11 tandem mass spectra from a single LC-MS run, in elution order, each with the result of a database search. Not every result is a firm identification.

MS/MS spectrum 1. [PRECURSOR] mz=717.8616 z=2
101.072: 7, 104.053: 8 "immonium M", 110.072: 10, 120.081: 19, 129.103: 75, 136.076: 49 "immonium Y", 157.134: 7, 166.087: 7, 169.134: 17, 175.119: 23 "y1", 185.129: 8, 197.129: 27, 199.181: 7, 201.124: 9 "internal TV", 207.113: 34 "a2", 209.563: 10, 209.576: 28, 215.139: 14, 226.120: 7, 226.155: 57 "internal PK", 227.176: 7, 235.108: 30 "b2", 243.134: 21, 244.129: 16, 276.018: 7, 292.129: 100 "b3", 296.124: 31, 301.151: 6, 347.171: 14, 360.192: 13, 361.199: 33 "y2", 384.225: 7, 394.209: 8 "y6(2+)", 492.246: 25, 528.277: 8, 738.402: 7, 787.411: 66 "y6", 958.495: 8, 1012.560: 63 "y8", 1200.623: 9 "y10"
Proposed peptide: AYGMPKPTVEWR
Certainty: 99%
From protein: Ig-like domain-containing protein (A0A1I8I158)
Location: 217-228
Taxon: Macrostomum lignano

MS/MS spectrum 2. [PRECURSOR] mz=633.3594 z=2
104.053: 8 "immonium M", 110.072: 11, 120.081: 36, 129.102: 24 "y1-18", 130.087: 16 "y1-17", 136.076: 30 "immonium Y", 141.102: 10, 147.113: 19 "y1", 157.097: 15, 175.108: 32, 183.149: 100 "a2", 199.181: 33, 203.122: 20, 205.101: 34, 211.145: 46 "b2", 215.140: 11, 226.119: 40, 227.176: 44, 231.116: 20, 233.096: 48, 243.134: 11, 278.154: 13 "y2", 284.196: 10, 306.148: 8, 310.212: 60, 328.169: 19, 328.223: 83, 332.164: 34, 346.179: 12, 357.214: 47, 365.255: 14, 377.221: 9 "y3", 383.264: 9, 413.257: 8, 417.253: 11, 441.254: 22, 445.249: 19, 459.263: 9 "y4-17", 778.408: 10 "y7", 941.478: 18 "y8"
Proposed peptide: LPIYTNSVVMK picked at isotope +1
Certainty: 90%

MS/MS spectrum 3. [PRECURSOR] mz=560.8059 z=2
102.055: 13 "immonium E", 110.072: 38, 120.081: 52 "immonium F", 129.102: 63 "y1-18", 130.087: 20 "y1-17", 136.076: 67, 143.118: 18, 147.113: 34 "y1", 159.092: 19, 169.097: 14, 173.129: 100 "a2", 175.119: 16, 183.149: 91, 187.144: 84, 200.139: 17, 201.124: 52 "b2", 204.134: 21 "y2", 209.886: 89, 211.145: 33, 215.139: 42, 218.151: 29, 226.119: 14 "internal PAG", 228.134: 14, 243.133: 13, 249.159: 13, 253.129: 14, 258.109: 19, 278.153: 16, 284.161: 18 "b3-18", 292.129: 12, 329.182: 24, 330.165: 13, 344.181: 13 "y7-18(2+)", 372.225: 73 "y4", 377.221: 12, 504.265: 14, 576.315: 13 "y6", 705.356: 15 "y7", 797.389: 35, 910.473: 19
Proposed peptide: SLTIEGFPAGK picked at isotope +1
Certainty: 99%

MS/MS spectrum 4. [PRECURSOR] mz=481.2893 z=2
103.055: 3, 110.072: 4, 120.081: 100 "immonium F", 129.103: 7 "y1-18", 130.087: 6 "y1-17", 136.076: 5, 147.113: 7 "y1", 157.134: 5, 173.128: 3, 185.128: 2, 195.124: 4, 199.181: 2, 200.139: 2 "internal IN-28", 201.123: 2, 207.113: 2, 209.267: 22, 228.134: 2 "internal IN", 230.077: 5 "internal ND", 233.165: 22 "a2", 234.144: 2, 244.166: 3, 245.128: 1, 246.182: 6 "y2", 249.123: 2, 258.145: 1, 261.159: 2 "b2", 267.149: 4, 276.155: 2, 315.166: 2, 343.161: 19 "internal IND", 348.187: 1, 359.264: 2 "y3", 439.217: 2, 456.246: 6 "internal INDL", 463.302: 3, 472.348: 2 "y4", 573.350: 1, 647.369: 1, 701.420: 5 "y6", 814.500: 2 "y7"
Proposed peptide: FINDLIVK
Certainty: 90%
From protein: Ig-like domain-containing protein (A0A1I8I158)
Location: 80-87
Taxon: Macrostomum lignano

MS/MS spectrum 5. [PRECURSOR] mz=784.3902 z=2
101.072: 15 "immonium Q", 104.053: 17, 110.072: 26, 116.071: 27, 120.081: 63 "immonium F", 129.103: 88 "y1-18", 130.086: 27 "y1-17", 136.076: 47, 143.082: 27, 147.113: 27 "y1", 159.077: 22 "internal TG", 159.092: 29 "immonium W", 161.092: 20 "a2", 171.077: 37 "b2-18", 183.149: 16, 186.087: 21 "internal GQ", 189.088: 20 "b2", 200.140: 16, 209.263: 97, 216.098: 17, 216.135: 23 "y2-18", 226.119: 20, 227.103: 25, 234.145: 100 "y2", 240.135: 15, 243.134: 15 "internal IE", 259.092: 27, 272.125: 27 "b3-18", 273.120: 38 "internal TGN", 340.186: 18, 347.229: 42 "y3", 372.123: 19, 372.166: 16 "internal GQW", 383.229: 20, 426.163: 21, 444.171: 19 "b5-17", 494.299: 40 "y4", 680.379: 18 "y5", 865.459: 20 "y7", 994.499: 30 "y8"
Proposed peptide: STTGNIEGQWFISK
Certainty: 99%

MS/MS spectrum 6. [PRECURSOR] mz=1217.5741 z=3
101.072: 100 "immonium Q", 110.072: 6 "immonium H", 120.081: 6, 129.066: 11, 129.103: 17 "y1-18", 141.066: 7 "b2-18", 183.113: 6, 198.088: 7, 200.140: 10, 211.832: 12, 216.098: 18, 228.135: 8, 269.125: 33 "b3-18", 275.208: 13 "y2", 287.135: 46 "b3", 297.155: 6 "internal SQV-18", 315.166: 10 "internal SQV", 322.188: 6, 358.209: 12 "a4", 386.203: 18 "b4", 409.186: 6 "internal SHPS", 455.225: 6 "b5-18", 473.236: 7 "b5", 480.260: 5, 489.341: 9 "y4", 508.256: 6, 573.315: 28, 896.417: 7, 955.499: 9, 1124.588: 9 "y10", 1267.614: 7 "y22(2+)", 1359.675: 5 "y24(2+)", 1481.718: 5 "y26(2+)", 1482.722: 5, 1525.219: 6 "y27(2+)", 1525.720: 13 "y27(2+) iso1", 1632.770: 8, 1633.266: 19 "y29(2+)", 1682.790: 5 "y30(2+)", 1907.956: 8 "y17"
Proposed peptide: ASQVSQ[Deamidated]SEDAIC[Carbamidomethyl]ELSHPSEIEVEGSQAYETIKK
Certainty: 65%
Other contenders: ASQVSQSEDAIC[Carbamidomethyl]ELSHPSEIEVEGSQAYETIKK picked at isotope +1, probability 25%
A deamidated peptide is hard to tell from a heavier isotope of the unmodified one.

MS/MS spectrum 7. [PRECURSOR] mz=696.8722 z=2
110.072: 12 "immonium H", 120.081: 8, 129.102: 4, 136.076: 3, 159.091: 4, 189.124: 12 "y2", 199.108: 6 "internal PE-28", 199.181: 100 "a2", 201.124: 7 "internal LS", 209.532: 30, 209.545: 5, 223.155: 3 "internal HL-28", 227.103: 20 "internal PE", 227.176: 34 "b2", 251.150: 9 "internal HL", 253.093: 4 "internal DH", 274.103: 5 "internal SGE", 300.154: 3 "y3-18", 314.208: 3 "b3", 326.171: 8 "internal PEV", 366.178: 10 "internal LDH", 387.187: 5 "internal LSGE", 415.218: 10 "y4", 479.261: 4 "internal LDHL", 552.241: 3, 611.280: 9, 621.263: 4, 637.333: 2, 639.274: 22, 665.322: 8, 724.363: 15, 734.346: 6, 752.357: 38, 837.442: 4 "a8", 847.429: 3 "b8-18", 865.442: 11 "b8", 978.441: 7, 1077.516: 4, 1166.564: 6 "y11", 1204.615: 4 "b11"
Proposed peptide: ILSGELDHLPEVA
Certainty: 75%
Other contenders: something else, probability 25%

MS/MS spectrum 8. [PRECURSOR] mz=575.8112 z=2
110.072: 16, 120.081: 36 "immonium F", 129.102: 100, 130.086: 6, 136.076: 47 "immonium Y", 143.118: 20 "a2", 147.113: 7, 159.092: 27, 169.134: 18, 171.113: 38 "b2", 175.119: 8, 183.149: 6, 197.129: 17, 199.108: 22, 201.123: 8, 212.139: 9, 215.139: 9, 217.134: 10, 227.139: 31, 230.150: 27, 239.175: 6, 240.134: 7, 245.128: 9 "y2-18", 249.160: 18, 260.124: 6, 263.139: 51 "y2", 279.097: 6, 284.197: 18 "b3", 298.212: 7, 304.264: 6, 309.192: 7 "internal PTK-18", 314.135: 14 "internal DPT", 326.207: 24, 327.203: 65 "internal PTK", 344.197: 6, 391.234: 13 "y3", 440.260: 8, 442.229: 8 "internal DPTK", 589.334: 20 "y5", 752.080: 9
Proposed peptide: LGLYDPTKPF
Certainty: 99%

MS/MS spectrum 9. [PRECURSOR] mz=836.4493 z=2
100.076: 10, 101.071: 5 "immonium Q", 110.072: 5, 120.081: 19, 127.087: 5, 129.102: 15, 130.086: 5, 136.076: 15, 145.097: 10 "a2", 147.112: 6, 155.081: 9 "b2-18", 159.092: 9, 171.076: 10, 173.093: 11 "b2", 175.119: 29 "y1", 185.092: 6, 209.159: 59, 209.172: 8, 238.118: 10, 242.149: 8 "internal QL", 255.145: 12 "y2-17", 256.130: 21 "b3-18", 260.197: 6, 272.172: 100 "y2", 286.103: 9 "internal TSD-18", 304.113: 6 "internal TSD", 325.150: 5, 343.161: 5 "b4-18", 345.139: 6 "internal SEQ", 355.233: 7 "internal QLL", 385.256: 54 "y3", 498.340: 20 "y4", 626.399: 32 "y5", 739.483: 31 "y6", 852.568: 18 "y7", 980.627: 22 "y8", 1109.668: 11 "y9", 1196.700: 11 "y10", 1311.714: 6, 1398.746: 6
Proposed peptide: ATTSDSEQLLQILPR
Certainty: 99%

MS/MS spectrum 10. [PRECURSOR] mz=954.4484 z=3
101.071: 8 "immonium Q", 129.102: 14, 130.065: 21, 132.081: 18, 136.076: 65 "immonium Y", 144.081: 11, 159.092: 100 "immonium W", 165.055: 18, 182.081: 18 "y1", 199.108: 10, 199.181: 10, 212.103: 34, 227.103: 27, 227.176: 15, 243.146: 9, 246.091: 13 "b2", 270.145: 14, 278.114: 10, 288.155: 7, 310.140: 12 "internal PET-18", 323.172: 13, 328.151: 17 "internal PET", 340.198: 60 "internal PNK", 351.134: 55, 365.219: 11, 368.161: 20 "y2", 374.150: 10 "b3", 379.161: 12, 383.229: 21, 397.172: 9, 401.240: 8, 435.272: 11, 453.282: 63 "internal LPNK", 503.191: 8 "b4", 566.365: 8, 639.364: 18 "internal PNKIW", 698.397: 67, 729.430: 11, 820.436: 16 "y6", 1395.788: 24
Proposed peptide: MNQETDELYNPETSLYLPNKIWY
Certainty: 90%

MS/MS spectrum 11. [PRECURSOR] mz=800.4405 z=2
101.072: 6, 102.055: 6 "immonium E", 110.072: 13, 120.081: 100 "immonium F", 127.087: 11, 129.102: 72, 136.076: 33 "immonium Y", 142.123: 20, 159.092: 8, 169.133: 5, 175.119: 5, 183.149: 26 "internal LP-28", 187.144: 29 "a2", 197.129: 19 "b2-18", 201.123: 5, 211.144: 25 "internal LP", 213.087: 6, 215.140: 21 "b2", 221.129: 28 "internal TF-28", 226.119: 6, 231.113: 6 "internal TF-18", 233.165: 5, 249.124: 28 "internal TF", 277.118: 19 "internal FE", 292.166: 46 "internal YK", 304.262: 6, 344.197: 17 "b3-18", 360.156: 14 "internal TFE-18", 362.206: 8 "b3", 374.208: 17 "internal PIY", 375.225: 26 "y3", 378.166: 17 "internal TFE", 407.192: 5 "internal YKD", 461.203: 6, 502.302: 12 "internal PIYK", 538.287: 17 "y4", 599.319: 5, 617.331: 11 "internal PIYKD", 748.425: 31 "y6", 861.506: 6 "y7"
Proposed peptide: ITFETFLPIYKDL
Certainty: 99%

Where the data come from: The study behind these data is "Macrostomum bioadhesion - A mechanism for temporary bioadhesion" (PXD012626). Taxonomy: Macrostomum lignano. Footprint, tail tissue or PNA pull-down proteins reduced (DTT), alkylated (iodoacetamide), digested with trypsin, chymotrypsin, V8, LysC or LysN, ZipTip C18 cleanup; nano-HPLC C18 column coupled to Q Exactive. Experimental condition: strain: DV1. Cleaved with trypsin. Recorded with HCD fragmentation (instrument: Q Exactive).